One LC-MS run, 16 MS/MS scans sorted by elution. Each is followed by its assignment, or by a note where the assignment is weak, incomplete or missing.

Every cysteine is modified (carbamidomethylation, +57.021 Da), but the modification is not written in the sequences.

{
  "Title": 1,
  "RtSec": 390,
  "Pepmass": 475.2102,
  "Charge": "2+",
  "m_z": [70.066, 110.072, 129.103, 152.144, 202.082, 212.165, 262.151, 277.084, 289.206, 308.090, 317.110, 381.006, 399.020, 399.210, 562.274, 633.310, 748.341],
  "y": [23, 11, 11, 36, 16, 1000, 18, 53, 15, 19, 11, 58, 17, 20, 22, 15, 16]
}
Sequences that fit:
  SNDAYHSR: probable
Mods: none
Monoisotopic mass: 948.4050 Da
Backbone bonds with an ion: 5 of 7
Protein: Cystatin-C (Cst3, P21460)
Precursor neutral mass: 948.406 Da
Cleavage: one end was not made by the enzyme
Residues whose order the peaks leave open: S1-N2, S7-R8
Identified fragments: 262.151 is y2 | 399.210 is y3 | 562.274 is y4 | 633.310 is y5 | 748.341 is y6 | 202.082 is b2 | 317.110 is b3 | 110.072 is Imm-H

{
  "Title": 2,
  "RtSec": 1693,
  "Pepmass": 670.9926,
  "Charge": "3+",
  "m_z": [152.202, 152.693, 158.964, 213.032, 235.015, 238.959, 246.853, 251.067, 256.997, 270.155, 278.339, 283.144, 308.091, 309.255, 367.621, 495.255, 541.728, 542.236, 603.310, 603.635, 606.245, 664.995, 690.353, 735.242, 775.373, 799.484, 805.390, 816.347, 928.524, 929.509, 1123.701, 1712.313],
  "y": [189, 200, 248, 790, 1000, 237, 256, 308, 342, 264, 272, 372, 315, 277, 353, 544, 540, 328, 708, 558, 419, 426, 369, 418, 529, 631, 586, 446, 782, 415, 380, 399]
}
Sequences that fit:
  SDAREGAEHEEGGNAILVR with an M+1 precursor: possible
Precursor neutral mass: 2009.956 Da (M+1 peak)
Identified fragments: 799.484 is y8 | 928.524 is y9 | 603.310 is y17+++ | 816.347 is b8 | 541.728 is b10++ | 606.245 is b11++ | 664.995 is parent-NH3+++

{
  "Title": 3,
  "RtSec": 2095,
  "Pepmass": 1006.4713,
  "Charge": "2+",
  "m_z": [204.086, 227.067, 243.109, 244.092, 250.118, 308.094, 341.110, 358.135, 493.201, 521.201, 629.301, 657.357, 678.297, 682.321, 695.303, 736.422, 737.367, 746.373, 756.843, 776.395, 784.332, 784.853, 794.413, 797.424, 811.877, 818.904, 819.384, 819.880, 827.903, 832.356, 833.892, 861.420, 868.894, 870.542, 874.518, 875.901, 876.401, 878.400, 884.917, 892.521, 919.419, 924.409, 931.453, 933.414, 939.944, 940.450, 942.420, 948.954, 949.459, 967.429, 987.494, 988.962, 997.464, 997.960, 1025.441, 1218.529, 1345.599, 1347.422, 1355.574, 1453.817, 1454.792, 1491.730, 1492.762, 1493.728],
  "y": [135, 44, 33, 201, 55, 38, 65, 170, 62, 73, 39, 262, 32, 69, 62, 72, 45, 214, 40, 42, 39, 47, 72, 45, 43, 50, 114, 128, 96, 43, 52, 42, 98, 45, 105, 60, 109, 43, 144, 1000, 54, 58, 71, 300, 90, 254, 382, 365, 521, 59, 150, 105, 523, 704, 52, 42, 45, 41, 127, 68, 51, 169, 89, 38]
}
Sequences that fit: no reliable match
Precursor neutral mass: 2010.928 Da

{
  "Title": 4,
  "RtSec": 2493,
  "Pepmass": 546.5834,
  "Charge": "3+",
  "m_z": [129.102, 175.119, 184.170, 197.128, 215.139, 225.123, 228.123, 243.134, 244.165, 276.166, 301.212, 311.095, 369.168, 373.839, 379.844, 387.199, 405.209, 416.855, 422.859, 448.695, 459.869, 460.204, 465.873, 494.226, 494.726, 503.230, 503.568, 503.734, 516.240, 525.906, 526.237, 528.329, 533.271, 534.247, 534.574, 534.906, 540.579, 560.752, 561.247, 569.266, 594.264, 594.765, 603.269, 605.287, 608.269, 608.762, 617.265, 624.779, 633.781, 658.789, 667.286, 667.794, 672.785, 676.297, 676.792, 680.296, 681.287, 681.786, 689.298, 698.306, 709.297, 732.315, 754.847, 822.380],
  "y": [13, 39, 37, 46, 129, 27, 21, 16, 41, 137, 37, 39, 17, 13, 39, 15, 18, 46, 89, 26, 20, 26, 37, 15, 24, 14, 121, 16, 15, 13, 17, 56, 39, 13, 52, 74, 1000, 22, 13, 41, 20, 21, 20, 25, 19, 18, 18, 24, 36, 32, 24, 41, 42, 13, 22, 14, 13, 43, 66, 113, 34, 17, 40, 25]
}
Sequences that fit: none found
Precursor neutral mass: 1636.728 Da

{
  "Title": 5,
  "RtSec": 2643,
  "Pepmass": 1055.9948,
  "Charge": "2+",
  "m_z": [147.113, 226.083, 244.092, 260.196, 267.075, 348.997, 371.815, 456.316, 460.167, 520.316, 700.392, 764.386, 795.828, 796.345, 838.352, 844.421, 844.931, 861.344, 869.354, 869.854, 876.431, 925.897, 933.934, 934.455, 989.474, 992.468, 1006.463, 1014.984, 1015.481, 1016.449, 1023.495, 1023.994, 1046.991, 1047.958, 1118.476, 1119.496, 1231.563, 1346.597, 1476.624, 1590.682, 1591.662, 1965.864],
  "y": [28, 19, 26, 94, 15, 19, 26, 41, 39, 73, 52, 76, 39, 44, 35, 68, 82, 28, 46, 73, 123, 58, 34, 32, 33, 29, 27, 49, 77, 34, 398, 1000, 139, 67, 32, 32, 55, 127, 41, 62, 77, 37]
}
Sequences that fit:
  NEDTPNRQYLDEDM(ox)LLK with an M+1 precursor: confident
Mods: oxidation on M14
Monoisotopic mass: 2108.9684 Da
Backbone bonds with an ion: 10 of 16
Protein: Secretogranin-2 (Scg2, Q03517)
Precursor neutral mass: 2109.975 Da (M+1 peak)
Residues whose order the peaks leave open: N1-E2, P5-Y9, E12-D13
Identified fragments: 147.113 is y1 | 260.196 is y2 | 520.316 is y4 | 764.386 is y6 | 876.431 is y14++ | 244.092 is b2 | 460.167 is b4 | 1118.476 is b9 | 1231.563 is b10 | 1346.597 is b11 | 795.828 is b13++ | 869.354 is b14++ | 925.897 is b15++ | 456.316 is y4-CH4SO | 989.474 is y16-H2O++ | 226.083 is b2-H2O | 1023.495 is parent-CH4SO++ | 869.854 is b14++ iso1 | 1023.994 is parent-CH4SO++ iso1

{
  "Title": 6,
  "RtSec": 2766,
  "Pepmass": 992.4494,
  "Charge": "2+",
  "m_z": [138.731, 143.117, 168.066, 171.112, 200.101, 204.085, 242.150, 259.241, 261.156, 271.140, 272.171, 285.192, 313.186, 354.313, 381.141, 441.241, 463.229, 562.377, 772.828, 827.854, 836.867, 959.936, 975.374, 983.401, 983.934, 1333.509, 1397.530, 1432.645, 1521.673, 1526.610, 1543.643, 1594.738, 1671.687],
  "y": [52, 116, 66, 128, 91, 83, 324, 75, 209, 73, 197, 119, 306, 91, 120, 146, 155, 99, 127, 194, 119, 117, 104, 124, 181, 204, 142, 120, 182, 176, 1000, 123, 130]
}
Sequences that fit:
  GIAAQPLYTGYCNYENK with a sodium ion in place of a proton (+21.982 Da); the site is not settled: possible
Precursor neutral mass: 1982.884 Da
Identified fragments: 261.156 is y2 | 1333.509 is y10 | 1543.643 is y12 | 1671.687 is y13 | 171.112 is b2 | 242.150 is b3 | 313.186 is b4 | 441.241 is b5 | 1526.610 is y12-NH3 | 143.117 is a2 | 285.192 is a4 | 983.934 is parent-NH3++ | 200.101 is int. AQ | 271.140 is int. AAQ

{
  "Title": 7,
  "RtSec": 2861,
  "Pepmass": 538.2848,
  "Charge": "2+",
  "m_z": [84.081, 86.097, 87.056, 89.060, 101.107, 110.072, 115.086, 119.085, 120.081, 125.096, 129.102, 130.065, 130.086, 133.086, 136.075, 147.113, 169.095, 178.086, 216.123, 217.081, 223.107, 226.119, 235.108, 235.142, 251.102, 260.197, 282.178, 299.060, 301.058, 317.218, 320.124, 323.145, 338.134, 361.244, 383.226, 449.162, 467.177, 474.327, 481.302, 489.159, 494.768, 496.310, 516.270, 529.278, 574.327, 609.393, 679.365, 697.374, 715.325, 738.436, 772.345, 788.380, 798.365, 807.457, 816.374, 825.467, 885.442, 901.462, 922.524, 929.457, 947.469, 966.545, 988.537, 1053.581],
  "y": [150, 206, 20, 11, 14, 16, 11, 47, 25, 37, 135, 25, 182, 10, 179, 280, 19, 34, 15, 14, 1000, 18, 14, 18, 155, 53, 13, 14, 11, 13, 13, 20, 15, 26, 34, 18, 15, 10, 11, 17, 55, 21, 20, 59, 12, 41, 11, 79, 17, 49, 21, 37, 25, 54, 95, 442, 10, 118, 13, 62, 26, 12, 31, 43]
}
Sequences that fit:
  SYSEILTLK + a sodium ion in place of a proton (+21.982 Da) (site open): probable
Protein: Autotaxin (Enpp2, Q9R1E6)
Precursor neutral mass: 1074.555 Da
Identified fragments: 147.113 is y1 | 260.197 is y2 | 361.244 is y3 | 474.327 is y4 | 738.436 is y6 | 825.467 is y7 | 988.537 is y8 | 494.768 is y8++ | 251.102 is b2 | 338.134 is b3 | 489.159 is b4 | 715.325 is b6 | 816.374 is b7 | 929.457 is b8 | 129.102 is y1-H2O | 130.086 is y1-NH3 | 807.457 is y7-H2O | 320.124 is b3-H2O | 798.365 is b7-H2O | 223.107 is a2 | 788.380 is a7 | 901.462 is a8 | 529.278 is parent-H2O++ | 84.081 is Imm-K-NH3 | 86.097 is Imm-L/I | 101.107 is Imm-K | 136.075 is Imm-Y

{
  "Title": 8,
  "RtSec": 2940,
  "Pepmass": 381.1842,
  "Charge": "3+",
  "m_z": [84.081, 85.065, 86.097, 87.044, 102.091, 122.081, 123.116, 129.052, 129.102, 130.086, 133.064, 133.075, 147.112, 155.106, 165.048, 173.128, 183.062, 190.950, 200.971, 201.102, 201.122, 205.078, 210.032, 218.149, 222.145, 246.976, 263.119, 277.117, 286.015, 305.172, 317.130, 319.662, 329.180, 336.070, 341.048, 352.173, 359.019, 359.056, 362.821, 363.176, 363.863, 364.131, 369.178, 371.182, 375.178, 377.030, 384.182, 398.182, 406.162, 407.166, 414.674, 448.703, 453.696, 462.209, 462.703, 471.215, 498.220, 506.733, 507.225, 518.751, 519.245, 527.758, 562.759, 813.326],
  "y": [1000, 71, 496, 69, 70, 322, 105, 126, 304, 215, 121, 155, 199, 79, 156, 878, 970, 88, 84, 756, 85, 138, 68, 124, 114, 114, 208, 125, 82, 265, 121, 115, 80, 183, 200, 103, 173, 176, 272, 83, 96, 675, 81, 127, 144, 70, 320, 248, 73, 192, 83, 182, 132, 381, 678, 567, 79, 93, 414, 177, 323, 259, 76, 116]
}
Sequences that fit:
  SLLNSLEEAK with a calcium ion in place of two protons (+37.947 Da) (unlocalised): probable
Protein: Clusterin (Clu, Q06890)
Precursor neutral mass: 1140.531 Da
Identified fragments: 147.112 is y1 | 218.149 is y2 | 414.674 is y7++ | 471.215 is y8++ | 527.758 is y9++ | 352.173 is y9+++ | 201.122 is b2 | 129.102 is y1-H2O | 130.086 is y1-NH3 | 329.180 is y3-H2O | 406.162 is y7-NH3++ | 462.209 is y8-H2O++ | 462.703 is y8-NH3++ | 518.751 is y9-H2O++ | 519.245 is y9-NH3++ | 173.128 is a2 | 375.178 is parent-H2O+++ | 84.081 is Imm-K-NH3 | 86.097 is Imm-L/I

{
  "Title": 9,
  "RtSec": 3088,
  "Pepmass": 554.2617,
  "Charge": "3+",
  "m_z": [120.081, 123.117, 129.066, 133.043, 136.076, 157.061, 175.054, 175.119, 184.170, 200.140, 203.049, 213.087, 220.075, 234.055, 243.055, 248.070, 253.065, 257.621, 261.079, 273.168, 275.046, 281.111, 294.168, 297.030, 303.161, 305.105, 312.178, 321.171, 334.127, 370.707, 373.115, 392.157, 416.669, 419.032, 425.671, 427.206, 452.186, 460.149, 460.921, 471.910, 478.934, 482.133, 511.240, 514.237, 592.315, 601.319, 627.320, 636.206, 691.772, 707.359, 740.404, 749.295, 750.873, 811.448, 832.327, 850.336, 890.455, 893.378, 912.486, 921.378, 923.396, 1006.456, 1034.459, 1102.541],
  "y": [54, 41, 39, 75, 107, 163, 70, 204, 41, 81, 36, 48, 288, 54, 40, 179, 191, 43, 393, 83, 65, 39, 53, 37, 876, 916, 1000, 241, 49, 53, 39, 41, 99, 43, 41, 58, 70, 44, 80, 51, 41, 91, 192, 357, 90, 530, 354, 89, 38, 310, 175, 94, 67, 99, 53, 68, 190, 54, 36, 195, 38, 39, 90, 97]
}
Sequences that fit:
  CSPDPGLTALLSDHR plus a sodium ion in place of a proton (+21.982 Da), site not determined: probable
Protein: Hemopexin (Hpx, Q91X72)
Precursor neutral mass: 1659.763 Da
Identified fragments: 175.119 is y1 | 312.178 is y2 | 427.206 is y3 | 514.237 is y4 | 257.621 is y4++ | 627.320 is y5 | 740.404 is y6 | 370.707 is y6++ | 811.448 is y7 | 912.486 is y8 | 707.359 is y13++ | 471.910 is y13+++ | 750.873 is y14++ | 248.070 is b2 | 482.133 is b4 | 636.206 is b6 | 749.295 is b7 | 850.336 is b8 | 921.378 is b9 | 1034.459 is b10 | 294.168 is y2-H2O | 832.327 is b8-H2O | 133.043 is a1 | 220.075 is a2 | 893.378 is a9

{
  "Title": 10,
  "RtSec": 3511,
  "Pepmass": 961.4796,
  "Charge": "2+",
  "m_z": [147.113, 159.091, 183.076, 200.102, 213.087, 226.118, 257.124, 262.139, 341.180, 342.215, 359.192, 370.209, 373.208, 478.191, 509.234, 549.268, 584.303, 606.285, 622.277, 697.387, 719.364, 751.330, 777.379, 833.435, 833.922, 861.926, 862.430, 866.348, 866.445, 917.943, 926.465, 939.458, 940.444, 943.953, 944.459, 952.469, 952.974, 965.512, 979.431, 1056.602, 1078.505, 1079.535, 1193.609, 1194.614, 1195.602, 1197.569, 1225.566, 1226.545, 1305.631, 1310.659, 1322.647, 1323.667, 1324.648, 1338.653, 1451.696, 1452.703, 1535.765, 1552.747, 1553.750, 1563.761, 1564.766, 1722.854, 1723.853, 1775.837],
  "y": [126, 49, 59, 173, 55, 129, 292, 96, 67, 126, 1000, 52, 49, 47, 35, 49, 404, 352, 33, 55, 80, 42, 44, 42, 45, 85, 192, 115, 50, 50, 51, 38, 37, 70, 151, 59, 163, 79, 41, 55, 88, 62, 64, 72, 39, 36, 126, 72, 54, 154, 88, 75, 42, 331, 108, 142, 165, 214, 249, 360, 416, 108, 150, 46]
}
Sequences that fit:
  AQGLTEEDIVFLPQPDK with a sodium ion in place of a proton (+21.982 Da) (unlocalised): probable
Protein: Prostaglandin-H2 D-isomerase (Ptgds, O09114)
Precursor neutral mass: 1920.945 Da
Identified fragments: 147.113 is y1 | 262.139 is y2 | 359.192 is y3 | 584.303 is y5 | 697.387 is y6 | 1056.602 is y9 | 1193.609 is y10 | 1322.647 is y11 | 1451.696 is y12 | 1552.747 is y13 | 1722.854 is y15 | 861.926 is y15++ | 200.102 is b2 | 257.124 is b3 | 370.209 is b4 | 866.348 is b8 | 979.431 is b9 | 1078.505 is b10 | 1225.566 is b11 | 1338.653 is b12 | 1563.761 is b14 | 1775.837 is b16 | 341.180 is y3-H2O | 1305.631 is y11-NH3 | 183.076 is b2-NH3 | 342.215 is a4 | 1197.569 is a11 | 1310.659 is a12 | 1535.765 is a14 | 952.469 is parent-H2O++ | 213.087 is int. PD | 226.118 is int. PQ | 1194.614 is y10 iso1 | 1452.703 is y12 iso1 | 1553.750 is y13 iso1 | 1564.766 is b14 iso1 | 1723.853 is y15 iso1

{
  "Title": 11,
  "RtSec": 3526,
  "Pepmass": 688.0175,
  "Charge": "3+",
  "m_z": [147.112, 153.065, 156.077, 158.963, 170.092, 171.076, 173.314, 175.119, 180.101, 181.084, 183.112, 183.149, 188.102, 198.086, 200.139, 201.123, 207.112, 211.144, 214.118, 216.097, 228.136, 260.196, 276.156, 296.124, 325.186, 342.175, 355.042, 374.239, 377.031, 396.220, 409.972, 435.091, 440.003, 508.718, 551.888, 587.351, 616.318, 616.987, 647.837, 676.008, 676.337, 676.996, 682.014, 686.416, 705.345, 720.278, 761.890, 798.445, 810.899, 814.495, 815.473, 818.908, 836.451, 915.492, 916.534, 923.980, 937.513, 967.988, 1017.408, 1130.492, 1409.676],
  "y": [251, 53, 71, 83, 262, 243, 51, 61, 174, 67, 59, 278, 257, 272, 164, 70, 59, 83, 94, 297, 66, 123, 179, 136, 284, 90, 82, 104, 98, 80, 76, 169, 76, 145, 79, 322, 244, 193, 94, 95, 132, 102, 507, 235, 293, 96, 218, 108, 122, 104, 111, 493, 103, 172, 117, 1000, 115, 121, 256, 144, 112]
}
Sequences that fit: no reliable match
Precursor neutral mass: 2061.031 Da

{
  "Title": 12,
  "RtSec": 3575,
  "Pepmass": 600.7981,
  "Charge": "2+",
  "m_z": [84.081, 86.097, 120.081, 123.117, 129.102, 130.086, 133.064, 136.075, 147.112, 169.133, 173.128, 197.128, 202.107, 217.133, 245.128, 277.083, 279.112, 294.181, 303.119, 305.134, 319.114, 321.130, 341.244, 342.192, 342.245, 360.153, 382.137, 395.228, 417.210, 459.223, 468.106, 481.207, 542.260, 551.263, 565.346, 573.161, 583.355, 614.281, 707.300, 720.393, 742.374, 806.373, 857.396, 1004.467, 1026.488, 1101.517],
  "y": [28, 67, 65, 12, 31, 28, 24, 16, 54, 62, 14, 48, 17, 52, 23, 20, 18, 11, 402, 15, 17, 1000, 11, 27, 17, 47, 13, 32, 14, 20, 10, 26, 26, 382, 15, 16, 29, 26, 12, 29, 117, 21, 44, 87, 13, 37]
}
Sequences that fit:
  VPFDPLDTFK with a sodium ion in place of a proton (+21.982 Da); the site is not settled: probable
Protein: Serine protease inhibitor A3N (Serpina3n, Q91WP6)
Precursor neutral mass: 1199.582 Da
Identified fragments: 147.112 is y1 | 294.181 is y2 | 395.228 is y3 | 742.374 is y6 | 857.396 is y7 | 1004.467 is y8 | 1101.517 is y9 | 551.263 is y9++ | 197.128 is b2 | 459.223 is b4 | 806.373 is b7 | 129.102 is y1-H2O | 130.086 is y1-NH3 | 542.260 is y9-H2O++ | 169.133 is a2 | 360.153 is int. PFD | 707.300 is int. PFDPLD(na) | 84.081 is Imm-K-NH3 | 86.097 is Imm-L/I | 120.081 is Imm-F

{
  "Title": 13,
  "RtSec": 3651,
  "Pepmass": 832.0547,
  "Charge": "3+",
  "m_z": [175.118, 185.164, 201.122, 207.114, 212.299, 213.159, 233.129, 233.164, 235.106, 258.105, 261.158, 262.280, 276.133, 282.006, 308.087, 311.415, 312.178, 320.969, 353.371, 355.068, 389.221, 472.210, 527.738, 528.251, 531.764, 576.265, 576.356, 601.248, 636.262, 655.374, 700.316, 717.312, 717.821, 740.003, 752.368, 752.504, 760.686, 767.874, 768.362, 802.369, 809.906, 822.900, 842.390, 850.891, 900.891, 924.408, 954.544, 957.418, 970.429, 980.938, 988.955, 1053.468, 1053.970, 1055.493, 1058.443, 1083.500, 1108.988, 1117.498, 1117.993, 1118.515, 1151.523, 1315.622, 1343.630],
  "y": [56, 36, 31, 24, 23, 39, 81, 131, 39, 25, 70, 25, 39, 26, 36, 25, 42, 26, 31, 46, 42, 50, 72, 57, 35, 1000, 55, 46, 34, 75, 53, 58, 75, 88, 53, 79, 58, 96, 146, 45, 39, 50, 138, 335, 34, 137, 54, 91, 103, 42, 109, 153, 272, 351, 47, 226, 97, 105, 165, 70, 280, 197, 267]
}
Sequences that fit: no confident match
Precursor neutral mass: 2493.142 Da

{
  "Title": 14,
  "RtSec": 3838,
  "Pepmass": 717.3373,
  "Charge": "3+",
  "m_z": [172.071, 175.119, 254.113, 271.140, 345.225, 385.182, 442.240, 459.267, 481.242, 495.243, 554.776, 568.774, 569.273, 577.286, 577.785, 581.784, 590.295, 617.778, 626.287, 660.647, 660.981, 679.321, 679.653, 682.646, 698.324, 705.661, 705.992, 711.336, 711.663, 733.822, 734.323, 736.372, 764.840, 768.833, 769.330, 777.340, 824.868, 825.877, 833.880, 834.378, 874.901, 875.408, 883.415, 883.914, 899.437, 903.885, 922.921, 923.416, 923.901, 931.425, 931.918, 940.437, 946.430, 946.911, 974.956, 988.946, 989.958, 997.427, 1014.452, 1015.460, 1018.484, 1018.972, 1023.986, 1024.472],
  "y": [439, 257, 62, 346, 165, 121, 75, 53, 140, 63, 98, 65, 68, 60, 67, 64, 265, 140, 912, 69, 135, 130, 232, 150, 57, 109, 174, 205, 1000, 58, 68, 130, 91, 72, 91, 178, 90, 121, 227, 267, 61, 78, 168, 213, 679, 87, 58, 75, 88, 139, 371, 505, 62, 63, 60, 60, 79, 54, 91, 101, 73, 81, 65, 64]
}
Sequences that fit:
  NGVNVISGPIFDYNYNGLR + a calcium ion in place of two protons (+37.947 Da) (site open): probable
Protein: Autotaxin (Enpp2, Q9R1E6)
Precursor neutral mass: 2148.990 Da
Identified fragments: 175.119 is y1 | 345.225 is y3 | 459.267 is y4 | 736.372 is y6 | 899.437 is y7 | 733.822 is y12++ | 777.340 is y13++ | 833.880 is y14++ | 883.415 is y15++ | 940.437 is y16++ | 1018.484 is y18++ | 679.321 is y18+++ | 172.071 is b2 | 271.140 is b3 | 385.182 is b4 | 442.240 is y4-NH3 | 824.868 is y14-H2O++ | 874.901 is y15-NH3++ | 931.425 is y16-H2O++ | 931.918 is y16-NH3++ | 254.113 is b3-NH3 | 711.336 is parent-H2O+++ | 711.663 is parent-NH3+++ | 679.653 is y18+++ iso1 | 734.323 is y12++ iso1 | 834.378 is y14++ iso1 | 875.408 is y15-NH3++ iso1 | 883.914 is y15++ iso1

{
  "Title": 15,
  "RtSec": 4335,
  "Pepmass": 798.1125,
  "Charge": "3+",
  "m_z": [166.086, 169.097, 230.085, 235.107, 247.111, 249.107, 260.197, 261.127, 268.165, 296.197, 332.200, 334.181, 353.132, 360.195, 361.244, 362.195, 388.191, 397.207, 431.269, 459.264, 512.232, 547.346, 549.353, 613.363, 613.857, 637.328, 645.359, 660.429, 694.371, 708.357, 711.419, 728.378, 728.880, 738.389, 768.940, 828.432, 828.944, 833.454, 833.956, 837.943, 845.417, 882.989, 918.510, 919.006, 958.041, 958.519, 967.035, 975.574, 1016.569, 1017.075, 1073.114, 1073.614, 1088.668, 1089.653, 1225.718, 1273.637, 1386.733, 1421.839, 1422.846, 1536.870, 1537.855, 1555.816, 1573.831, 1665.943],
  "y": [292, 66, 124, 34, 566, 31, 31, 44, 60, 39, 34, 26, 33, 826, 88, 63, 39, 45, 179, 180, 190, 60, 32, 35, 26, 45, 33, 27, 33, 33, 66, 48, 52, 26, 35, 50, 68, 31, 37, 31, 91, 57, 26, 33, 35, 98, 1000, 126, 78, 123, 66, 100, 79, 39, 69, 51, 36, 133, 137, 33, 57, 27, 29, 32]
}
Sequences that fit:
  VM(ox)LVPAVEDPVHISEVISVTLK with an M+1 precursor: confident
Mods: oxidation on M2
Monoisotopic mass: 2390.3131 Da
Backbone bonds with an ion: 15 of 21
Protein: Transcobalamin-2 (Tcn2, O88968)
Precursor neutral mass: 2391.316 Da (M+1 peak)
Residues whose order the peaks leave open: V1-M2, P10-V11, S14-V16, S18-V19, L21-K22
Identified fragments: 260.197 is y2 | 361.244 is y3 | 547.346 is y5 | 660.429 is y6 | 975.574 is y9 | 1088.668 is y10 | 1225.718 is y11 | 613.363 is y11++ | 1421.839 is y13 | 711.419 is y13++ | 1536.870 is y14 | 768.940 is y14++ | 833.454 is y15++ | 882.989 is y16++ | 918.510 is y17++ | 967.035 is y18++ | 1016.569 is y19++ | 1073.114 is y20++ | 247.111 is b2 | 360.195 is b3 | 459.264 is b4 | 958.041 is y18-H2O++ | 958.519 is y18-NH3++ | 296.197 is b3-CH4SO | 332.200 is a3 | 431.269 is a4 | 169.097 is int. PA | 261.127 is int. M(ox)L | 268.165 is int. VPA | 397.207 is int. PAVE | 512.232 is int. PAVED | 833.956 is y15++ iso1 | 919.006 is y17++ iso1 | 1017.075 is y19++ iso1 | 1073.614 is y20++ iso1 | 1422.846 is y13 iso1

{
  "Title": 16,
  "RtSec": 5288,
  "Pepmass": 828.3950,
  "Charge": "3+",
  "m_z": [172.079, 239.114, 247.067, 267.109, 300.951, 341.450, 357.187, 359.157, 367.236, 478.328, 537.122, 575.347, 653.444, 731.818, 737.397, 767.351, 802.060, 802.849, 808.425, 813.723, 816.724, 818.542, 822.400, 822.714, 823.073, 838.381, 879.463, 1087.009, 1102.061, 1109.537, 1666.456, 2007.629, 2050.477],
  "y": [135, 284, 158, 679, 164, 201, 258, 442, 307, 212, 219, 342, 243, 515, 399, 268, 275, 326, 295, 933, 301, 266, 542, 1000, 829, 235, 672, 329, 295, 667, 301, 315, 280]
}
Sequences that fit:
  HETVLELTESGVEAAAASAISFGR and a calcium ion in place of two protons (+37.947 Da), position not fixed by the fragments: possible
Precursor neutral mass: 2482.163 Da
Identified fragments: 737.397 is y7 | 808.425 is y8 | 879.463 is y9 | 267.109 is b2 | 731.818 is b13++ | 767.351 is b14++ | 802.849 is b15++ | 838.381 is b16++ | 239.114 is a2 | 822.400 is parent-H2O+++ | 822.714 is parent-NH3+++

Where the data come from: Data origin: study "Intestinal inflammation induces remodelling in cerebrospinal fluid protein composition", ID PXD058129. The analysed material came from Mus musculus. The sample: material: cerebrospinal fluid; extract: ENRICH-iST bead enrichment. Digestion of the proteins employed trypsin. What were the spectra measured on? Q Exactive.